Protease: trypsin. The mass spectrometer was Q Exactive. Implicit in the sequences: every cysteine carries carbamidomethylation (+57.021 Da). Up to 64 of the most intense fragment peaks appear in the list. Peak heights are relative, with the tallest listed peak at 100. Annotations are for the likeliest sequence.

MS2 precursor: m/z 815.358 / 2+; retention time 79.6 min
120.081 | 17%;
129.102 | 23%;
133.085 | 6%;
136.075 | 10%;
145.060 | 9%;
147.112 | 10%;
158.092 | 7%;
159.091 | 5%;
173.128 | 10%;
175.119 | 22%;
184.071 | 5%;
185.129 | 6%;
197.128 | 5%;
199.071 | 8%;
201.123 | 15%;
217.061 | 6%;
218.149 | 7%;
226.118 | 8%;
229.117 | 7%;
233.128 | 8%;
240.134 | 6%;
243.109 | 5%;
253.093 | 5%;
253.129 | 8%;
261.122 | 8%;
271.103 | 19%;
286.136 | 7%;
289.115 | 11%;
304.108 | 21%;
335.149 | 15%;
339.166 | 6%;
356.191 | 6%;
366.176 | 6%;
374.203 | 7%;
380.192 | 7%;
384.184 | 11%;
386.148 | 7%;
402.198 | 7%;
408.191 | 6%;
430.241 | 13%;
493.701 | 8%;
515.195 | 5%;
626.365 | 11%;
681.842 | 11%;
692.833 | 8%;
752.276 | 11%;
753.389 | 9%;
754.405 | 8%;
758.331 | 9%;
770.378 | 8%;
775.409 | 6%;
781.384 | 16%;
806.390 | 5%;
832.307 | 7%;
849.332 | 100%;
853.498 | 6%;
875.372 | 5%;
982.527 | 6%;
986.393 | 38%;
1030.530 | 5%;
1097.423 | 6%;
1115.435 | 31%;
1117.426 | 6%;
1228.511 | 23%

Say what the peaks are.
849.332 → y6
986.393 → y7
1115.435 → y8
1228.511 → y9
175.119 → y1
271.103 → b4-H2O
781.384 → b8
201.123 → internal-SI
335.149 → y2
289.115 → b4
384.184 → b5-H2O
752.276 → y5
173.128 → internal-SI-CO
753.389 → a8
145.060 → b2
493.701 → y7²⁺
158.092 → y1-NH3
374.203 → a5
402.198 → b5
386.148 → internal-PCQ
380.192 → internal-IEH
832.307 → y6-NH3
1097.423 → y8-H2O
515.195 → internal-PCQE
184.071 → b3-H2O

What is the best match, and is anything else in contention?
GSGSIIEHPCQECR, 99%